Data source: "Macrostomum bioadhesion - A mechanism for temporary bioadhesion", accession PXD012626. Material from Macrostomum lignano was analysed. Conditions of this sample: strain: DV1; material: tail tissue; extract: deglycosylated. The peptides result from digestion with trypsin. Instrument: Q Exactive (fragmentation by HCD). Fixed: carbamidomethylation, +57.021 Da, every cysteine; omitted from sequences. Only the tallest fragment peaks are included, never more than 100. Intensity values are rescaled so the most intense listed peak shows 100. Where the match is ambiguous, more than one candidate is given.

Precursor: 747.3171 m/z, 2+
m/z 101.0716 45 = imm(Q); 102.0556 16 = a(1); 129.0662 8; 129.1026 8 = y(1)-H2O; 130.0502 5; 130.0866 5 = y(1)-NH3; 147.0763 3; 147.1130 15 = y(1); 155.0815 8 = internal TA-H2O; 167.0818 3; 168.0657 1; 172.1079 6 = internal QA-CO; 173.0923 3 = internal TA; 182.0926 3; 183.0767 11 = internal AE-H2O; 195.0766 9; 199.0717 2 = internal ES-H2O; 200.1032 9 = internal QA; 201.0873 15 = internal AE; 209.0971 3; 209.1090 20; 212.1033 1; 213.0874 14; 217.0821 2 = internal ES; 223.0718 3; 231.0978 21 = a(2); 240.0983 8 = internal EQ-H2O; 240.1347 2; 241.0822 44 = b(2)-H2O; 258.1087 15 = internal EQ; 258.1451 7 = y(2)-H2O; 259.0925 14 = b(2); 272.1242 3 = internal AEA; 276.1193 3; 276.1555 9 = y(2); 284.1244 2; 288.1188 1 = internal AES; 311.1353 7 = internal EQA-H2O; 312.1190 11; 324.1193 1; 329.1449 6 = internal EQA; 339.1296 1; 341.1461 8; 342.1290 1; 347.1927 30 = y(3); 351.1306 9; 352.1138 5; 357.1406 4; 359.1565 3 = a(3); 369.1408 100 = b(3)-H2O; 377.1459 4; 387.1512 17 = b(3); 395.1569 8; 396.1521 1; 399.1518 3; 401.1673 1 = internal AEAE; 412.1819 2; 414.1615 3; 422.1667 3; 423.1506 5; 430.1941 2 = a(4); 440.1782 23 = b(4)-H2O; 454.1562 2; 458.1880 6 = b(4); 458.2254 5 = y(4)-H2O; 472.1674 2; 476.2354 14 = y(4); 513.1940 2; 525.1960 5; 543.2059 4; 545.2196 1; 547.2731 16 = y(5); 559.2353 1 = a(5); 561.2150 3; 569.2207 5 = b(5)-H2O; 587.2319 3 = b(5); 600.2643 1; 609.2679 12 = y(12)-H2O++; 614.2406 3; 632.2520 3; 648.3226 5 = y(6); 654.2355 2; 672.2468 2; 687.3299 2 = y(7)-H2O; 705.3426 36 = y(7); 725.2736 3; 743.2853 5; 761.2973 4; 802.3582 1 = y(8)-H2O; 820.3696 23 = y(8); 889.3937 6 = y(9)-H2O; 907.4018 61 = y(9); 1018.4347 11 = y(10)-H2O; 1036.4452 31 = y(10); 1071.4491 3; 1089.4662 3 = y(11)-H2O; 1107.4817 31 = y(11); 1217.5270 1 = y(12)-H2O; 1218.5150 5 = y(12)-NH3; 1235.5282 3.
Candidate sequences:
1. EEQAESDGTAEAEK (prob. 99%)
PTMs: none
Precursor mass error: +2.1 ppm
Share of listed intensity explained: 79%
Cleavages seen: 12 of 13
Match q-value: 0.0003
Measured neutral mass: 1492.620 Da
Stretches of unproven order: none